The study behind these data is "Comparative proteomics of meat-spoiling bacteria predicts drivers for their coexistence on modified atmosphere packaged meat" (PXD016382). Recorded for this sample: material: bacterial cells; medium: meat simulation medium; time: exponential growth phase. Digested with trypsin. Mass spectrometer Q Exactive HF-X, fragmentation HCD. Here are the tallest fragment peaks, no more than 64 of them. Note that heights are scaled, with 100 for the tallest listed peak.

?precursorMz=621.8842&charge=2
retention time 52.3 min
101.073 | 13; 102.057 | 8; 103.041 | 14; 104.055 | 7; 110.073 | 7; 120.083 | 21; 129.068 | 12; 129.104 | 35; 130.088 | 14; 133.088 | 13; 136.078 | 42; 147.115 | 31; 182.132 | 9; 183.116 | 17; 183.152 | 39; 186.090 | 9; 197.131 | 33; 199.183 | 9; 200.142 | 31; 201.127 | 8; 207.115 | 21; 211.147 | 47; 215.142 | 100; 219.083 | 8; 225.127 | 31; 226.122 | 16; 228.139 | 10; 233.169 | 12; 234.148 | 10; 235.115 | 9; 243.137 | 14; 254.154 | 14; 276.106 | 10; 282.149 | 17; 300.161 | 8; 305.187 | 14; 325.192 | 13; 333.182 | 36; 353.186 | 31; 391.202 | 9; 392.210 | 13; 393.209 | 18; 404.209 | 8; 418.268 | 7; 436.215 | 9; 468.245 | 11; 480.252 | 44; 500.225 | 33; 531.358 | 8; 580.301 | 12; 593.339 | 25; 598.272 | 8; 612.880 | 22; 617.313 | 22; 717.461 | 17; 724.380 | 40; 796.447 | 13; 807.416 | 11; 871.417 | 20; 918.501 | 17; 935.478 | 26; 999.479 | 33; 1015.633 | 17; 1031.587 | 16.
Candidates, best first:
1) QVANLSVLIASK (confidence 0.95)
Mass error: +15.7 ppm
Protein match: ATP synthase subunit b (atpF, A0A2X0QP91)
Residues: 135-146
Species: Brochothrix thermosphacta
Neutral mass: 1241.754 Da
Termini: one end was not made by the enzyme
Peak identities: y_1 (147.12) | y_2 (234.15) | y_3 (305.19) | y_4 (418.27) | y_5 (531.36) | y_7 (717.46) | y_10 (1015.63) | b_2 (228.14) | y_1-H2O (129.10) | y_1-NH3 (130.09) | b_3-NH3 (282.15) | a_1 (101.07) | a_2 (200.14) | parent-H2O^2 (612.88)